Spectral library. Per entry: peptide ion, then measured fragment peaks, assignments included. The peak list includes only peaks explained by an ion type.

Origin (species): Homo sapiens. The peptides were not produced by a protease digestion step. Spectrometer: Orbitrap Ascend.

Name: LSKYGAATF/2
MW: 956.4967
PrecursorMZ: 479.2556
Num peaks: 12
120.08 999 immonium F
136.08 695 immonium Y
166.09 770 y1+
173.13 243 a2+
267.13 379 y2+
673.36 236 b7-H2O+
691.38 359 b7+
757.39 470 y7+
774.42 210 b8-H2O+
792.42 177 b8+
826.41 250 y8-H2O+
844.42 933 y8+
Confidence: 99%